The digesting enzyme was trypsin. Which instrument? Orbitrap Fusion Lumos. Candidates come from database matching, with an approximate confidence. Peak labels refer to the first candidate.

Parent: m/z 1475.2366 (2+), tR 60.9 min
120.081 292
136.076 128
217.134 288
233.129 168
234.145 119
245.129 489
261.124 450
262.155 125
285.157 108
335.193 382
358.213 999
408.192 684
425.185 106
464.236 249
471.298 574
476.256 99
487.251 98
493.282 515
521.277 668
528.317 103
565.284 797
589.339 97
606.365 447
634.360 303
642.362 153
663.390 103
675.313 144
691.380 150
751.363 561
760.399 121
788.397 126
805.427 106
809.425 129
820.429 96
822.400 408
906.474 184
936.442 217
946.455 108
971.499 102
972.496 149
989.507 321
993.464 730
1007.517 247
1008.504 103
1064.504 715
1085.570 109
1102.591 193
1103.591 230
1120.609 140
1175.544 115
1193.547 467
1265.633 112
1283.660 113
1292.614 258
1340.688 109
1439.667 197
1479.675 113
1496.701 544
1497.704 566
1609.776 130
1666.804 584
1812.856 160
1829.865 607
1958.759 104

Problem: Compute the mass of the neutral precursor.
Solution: Computed: 2948.459 Da. Method: (m/z − 1.00728) × 2.

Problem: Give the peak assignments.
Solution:
120.08 imm(F)
136.08 imm(Y)
217.13 PF-CO internal
233.13 a2
234.15 y2
245.13 PF internal
261.12 b2
285.16 LGN internal
335.19 y3
358.21 PFL internal
408.19 b3
464.24 y4
471.30 PFLL internal
493.28 a4
521.28 b4
528.32 PFLLG internal
565.28 y5
606.37 a5
634.36 b5
642.36 PFLLGN internal
663.39 a6
691.38 b6
751.36 y6
788.40 b7-NH3
805.43 b7
822.40 y7
906.47 b8
936.44 y8
989.51 b9-H2O
993.46 y9
1007.52 b9
1064.50 y10
1102.59 b10-H2O
1103.59 b10-H2O 13C
1120.61 b10
1175.54 y11-H2O
1193.55 y11
1283.66 b11
1292.61 y12
1340.69 b12
1479.68 y14-NH3
1496.70 y14
1497.70 y14 13C
1609.78 y15
1666.80 y16
1812.86 y17-NH3
1829.87 y17

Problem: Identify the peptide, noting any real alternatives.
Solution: YPFLLGNTTIYGLGFVEAGNAWTETSK (99%)

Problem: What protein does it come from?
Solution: Outer membrane protein assembly factor YaeT (PI172_0085, A0AAD1BGK1), residues 794 to 820.